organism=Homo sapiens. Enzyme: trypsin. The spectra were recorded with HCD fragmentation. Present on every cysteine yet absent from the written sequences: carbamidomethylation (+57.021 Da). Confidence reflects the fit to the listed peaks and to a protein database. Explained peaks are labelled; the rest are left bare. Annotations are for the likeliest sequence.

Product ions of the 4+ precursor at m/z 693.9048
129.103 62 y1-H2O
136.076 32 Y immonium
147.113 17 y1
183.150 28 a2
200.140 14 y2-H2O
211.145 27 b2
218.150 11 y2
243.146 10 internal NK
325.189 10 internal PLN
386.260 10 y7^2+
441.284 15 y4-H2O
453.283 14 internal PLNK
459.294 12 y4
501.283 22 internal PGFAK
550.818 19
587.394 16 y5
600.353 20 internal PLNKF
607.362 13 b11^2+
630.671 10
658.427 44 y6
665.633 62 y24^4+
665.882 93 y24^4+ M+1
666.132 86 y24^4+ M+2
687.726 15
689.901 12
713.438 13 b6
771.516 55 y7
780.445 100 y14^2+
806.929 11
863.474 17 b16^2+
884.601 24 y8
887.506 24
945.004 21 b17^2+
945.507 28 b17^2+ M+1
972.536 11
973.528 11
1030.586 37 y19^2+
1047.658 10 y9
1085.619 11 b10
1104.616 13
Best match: IPLNKFPGFAKPGTEQYLLAKQLAK (confident, 99%)
Theoretical neutral mass: 2771.5738 Da
Matched intensity: 88%
Cleavages seen: 13 of 24
From protein: Sorting nexin-9 (SNX9, Q9Y5X1)
Neutral mass: 2771.590 Da
Stretches of unproven order: L3-F6, P7-A10, P12-Q16, Q22-L23